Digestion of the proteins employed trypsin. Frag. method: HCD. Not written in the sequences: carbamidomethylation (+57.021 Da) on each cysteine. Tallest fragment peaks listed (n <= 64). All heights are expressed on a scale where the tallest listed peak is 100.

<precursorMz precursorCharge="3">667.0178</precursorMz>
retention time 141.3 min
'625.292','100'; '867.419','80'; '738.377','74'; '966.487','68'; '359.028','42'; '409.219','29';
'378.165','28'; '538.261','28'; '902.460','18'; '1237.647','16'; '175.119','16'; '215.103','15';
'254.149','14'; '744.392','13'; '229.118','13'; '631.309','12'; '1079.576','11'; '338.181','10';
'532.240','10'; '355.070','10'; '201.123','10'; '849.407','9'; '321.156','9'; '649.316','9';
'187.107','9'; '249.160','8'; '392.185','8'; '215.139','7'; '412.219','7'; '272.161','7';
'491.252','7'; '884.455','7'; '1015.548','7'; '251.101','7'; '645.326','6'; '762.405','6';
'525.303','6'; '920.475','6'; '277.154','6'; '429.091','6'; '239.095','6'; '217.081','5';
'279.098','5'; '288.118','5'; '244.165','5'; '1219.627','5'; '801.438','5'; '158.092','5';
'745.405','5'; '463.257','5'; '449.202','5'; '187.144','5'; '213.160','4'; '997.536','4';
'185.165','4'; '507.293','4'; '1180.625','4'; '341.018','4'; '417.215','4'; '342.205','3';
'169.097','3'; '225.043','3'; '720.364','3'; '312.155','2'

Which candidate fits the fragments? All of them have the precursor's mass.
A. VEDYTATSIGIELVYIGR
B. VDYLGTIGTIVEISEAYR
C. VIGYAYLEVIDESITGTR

Answer: B

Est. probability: 0.99
Peak identities:
| m/z | ion |
|---|---|
| 625.29 | y5 |
| 867.42 | y7 |
| 738.38 | y6 |
| 966.49 | y8 |
| 409.22 | y3 |
| 378.17 | b3 |
| 538.26 | y4 |
| 902.46 | b9-H2O |
| 1237.65 | y11 |
| 175.12 | y1 |
| 215.10 | b2 |
| 254.15 | LGT-H2O internal |
| 744.39 | b7-H2O |
| 229.12 | VE internal |
| 631.31 | b6-H2O |
| 1079.58 | y9 |
| 338.18 | y2 |
| 201.12 | IS internal |
| 849.41 | y7-H2O |
| 321.16 | y2-NH3 |
| 649.32 | b6 |
| 187.11 | a2 |
| 249.16 | YL-CO internal |
| 215.14 | TI internal |
| 272.16 | LGT internal |
| 491.25 | b4 |
| 884.46 | y16-NH3²⁺ |
| 1015.55 | b10-H2O |
| 251.10 | DY-CO internal |
| 762.41 | b7 |
| 920.48 | b9 |
| 277.15 | YL internal |
| 217.08 | SE internal |
| 279.10 | DY internal |
| 288.12 | SEA internal |
| 1219.63 | y11-H2O |
| 158.09 | y1-NH3 |
| 463.26 | a4 |
| 449.20 | DYLG internal |
| 187.14 | TI-CO internal |
| 213.16 | IV internal |
| 185.17 | IV-CO internal |
| 1180.63 | y10 |
| 720.36 | y6-H2O |